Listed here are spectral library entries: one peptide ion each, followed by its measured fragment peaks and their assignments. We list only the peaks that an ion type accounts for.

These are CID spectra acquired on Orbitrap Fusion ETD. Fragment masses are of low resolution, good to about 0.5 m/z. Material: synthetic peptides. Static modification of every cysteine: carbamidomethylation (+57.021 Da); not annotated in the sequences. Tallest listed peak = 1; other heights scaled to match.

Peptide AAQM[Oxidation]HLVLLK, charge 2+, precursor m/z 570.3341
BEGIN PEAKS
997.59[0.10] y(8)
994.37[0.38] b(9) 13C
993.45[1.00] b(9)
881.41[0.17] b(8) 13C
880.41[0.79] b(8)
870.43[0.15] y(7) 13C
869.43[0.47] y(7)
768.34[0.23] b(7) 13C
767.27[0.87] b(7)
723.42[0.10] y(6) 13C
722.43[0.54] y(6)
669.28[0.08] b(6) 13C
668.22[0.42] b(6)
585.37[0.22] y(5)
556.17[0.07] b(5) 13C
555.19[0.19] b(5)
534.76[0.66] y(9)++
499.26[0.42] y(8)++
472.22[0.51] y(4)
418.16[0.14] b(4)
373.17[0.73] y(3)
271.08[0.10] b(3)
260.15[0.28] y(2)
END PEAKS
Chance of being right: 0.99